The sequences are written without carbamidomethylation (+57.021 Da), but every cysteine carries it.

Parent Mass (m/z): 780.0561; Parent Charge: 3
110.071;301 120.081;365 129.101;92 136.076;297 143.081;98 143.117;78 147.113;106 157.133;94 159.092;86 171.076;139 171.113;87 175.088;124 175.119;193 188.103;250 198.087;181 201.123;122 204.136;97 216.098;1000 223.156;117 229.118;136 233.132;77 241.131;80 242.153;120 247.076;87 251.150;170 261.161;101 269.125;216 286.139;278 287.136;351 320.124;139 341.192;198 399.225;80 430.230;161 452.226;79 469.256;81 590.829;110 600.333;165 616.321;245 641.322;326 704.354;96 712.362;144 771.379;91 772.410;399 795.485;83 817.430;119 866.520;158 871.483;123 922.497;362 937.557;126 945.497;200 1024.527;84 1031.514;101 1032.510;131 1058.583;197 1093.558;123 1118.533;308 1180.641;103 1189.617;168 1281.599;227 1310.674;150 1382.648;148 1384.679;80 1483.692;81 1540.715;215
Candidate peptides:
- NTAIGIDLGTTYSCVGVFQHGK, 99%
Theoretical neutral mass: 2337.1423 Da
Mass error: +1.8 ppm
Matched intensity: 58%
Source protein: Heat shock 70 kDa protein 1B (HSPA1B, Q27965)
Protein positions: 4-25
Measured neutral mass: 2337.146 Da
Fragment assignments:
110.071;301(imm H) 120.081;365(imm F) 129.101;92(y1-H2O+) 136.076;297(imm Y) 143.081;98(none) 143.117;78(IG-CO internal) 147.113;106(y1+) 157.133;94(none) 159.092;86(none) 171.076;139(none) 171.113;87(IG internal) 175.088;124(none) 175.119;193(none) 188.103;250(a2+) 198.087;181(b2-H2O+) 201.123;122(ID-CO internal) 204.136;97(y2+) 216.098;1000(b2+) 223.156;117(none) 229.118;136(ID internal) 233.132;77(none) 241.131;80(none) 242.153;120(none) 247.076;87(none) 251.150;170(none) 261.161;101(none) 269.125;216(b3-H2O+) 286.139;278(GID internal) 287.136;351(b3+) 320.124;139(none) 341.192;198(y3+) 399.225;80(IGID internal) 430.230;161(none) 452.226;79(y4-NH3+) 469.256;81(y4+) 590.829;110(none) 600.333;165(none) 616.321;245(y5+) 641.322;326(none) 704.354;96(none) 712.362;144(none) 771.379;91(none) 772.410;399(y7+) 795.485;83(none) 817.430;119(none) 866.520;158(none) 871.483;123(y8+) 922.497;362(none) 937.557;126(none) 945.497;200(none) 1024.527;84(none) 1031.514;101(y9+) 1032.510;131(y9+ iso1) 1058.583;197(none) 1093.558;123(none) 1118.533;308(y10+) 1180.641;103(none) 1189.617;168(none) 1281.599;227(y11+) 1310.674;150(none) 1382.648;148(y12+) 1384.679;80(none) 1483.692;81(y13+) 1540.715;215(y14+)

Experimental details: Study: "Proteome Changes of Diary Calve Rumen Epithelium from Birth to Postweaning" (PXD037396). The sample is from Bos taurus. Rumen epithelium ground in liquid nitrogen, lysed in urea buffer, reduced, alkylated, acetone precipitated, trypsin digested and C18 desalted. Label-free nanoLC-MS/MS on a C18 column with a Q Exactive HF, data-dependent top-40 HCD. Recorded for this sample: strain: Holstein; material: rumen epithelium. Cleaved with trypsin. Spectra from Q Exactive HF, fragmentation method HCD.